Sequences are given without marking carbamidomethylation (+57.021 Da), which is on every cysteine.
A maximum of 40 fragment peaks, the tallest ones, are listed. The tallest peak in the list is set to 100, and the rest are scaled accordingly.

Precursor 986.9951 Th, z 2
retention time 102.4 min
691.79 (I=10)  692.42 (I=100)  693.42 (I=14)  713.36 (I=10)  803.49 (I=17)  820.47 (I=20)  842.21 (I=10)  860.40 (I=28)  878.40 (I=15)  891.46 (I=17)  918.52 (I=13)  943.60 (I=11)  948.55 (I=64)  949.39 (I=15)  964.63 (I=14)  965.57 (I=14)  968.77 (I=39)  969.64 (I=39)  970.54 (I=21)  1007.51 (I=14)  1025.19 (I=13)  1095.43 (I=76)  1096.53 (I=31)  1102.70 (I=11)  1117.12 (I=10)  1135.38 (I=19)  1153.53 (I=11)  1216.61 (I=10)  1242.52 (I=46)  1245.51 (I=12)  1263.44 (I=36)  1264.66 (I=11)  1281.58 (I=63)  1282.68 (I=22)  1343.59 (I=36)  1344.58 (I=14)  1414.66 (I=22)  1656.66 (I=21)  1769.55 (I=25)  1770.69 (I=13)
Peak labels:
y6	692.42
y7 +Q	820.47
y8 +A	891.46
y9 +G	948.55
y10 +F	1095.43
y11 +F	1242.52
y12 +T	1343.59
y13 +A	1414.66
b9	878.40
b12 +FGA	1153.53
b13 +Q	1281.58
b16 +PMF	1656.66
y7-NH3	803.49
b8-H2O	713.36
b9-H2O	860.40
b10-H2O	1007.51
b12-H2O	1135.38
b13-H2O	1263.44
y6 isotope	693.42
y9 isotope	949.39
y10 isotope	1096.53
b13 isotope	1282.68
y12 isotope	1344.58
Possible sequences: {"ISTEGAATFFGAQPMFLGK": "99%"}
PTMs: none; Chemical formula: C91H137N21O26S; Precursor mass error: -0.4 ppm; Explained intensity: 72%; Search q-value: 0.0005; From protein: Ornithine carbamoyltransferase (ARG3, P05150); Precursor neutral mass: 1971.976 Da

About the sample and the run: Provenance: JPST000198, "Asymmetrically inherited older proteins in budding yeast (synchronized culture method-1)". The sample originates from Saccharomyces cerevisiae. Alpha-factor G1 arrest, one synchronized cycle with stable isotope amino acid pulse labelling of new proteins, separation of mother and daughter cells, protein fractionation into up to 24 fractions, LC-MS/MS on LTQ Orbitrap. The sample: material: mother cells; treatment: alpha-factor synchronization; time: one cell cycle after G1 release; fraction: fraction 11. Digestion was done with trypsin. MS used: LTQ Orbitrap. The fragment scans are low resolution (about ±0.5 m/z).